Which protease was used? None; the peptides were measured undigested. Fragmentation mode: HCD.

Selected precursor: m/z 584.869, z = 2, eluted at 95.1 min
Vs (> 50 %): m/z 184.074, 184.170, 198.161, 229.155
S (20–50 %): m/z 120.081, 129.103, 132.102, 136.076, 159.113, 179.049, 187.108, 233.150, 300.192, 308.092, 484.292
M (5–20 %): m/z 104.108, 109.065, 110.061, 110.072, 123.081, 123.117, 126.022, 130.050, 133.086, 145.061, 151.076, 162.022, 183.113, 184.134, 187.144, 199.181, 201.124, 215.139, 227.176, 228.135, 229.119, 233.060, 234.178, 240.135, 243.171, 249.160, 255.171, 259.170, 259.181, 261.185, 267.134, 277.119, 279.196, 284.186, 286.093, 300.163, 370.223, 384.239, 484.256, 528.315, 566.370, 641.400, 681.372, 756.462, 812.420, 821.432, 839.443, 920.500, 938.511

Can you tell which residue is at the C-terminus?
That is leucine or isoleucine (L/I).

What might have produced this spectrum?
1. SVLISLKQAPL	95%

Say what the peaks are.
y(1): 132.102
y(2): 229.155
y(7): 756.462
b(2): 187.108
b(3): 300.192
y(7)-NH3++: 370.223
a(2): 159.113

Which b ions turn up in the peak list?
b2 and b3.

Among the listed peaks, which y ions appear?
y1, y2 and y7.

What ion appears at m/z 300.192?
m/z 300.192 is due to b(3), that is, the first 3 residues (SVL), charge 1+.